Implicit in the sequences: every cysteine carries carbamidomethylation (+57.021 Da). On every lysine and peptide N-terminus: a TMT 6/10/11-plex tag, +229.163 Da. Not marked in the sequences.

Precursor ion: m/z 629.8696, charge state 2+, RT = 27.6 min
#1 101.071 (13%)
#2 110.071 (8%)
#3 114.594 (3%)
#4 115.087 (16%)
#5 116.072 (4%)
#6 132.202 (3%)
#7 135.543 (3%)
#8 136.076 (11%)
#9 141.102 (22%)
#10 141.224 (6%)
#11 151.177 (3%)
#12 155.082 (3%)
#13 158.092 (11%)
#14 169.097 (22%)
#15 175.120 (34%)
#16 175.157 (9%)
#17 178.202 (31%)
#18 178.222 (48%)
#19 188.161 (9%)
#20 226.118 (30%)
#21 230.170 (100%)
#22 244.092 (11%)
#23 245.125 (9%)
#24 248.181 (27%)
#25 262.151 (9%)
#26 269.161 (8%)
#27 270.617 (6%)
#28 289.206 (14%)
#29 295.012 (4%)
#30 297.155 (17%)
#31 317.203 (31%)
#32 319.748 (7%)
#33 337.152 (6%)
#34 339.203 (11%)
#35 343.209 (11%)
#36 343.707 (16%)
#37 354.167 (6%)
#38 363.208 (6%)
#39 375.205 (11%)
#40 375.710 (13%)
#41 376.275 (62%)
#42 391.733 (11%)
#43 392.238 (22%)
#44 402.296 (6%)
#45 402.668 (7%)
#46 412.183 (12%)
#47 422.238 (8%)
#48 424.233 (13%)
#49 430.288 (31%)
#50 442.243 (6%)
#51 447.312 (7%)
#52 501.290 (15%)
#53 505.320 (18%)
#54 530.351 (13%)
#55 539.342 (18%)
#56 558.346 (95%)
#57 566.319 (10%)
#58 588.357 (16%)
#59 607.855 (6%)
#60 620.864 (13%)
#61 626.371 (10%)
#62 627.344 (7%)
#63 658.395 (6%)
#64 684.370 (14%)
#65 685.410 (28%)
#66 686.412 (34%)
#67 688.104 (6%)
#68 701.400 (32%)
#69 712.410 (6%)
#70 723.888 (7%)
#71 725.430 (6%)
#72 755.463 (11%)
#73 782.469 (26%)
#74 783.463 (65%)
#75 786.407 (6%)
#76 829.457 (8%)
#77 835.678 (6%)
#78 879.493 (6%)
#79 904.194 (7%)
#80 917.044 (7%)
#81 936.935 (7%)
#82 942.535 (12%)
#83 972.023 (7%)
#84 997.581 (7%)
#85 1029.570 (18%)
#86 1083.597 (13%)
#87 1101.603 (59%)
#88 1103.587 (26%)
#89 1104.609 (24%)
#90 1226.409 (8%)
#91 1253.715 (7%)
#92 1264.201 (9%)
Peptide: SLQPQLTSR (0.99)
Modifications: only the fixed ones | Monoisotopic mass: 1257.7244 Da | Precursor mass error: +0.2 ppm | Bonds covered: 6 of 8 | Measured neutral mass: 1257.725 Da | Peptide ends: one end was not made by the enzyme | Order not fixed by the main ion series: P4-Q5, L6-T7
Assigned peaks: 175.120 = y1 +R | 262.151 = y2 +S | 701.400 = y6 | 829.457 = y7 +Q | 942.535 = y8 +L | 317.203 = b1 +S | 430.288 = b2 +L | 558.346 = b3 +Q | 783.463 = b5 +PQ | 997.581 = b7 +LT | 158.092 = y1-NH3 | 245.125 = y2-NH3 | 684.370 = y6-NH3 | 289.206 = a1 | 402.296 = a2 | 530.351 = a3 | 755.463 = a5 | 620.864 = parent-H2O++ | 339.203 = int. LQP | 101.071 = imm. Q | 230.170 = tag ion

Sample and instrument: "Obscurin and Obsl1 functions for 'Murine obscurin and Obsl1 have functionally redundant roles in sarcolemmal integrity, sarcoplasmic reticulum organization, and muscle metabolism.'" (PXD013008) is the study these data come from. organism=Mus musculus. Conditions of this sample: run type: fraction series; material: soleus muscle. Proteins were proteolysed with trypsin. Acquisition details: instrument LTQ Orbitrap Elite, fragmentation HCD.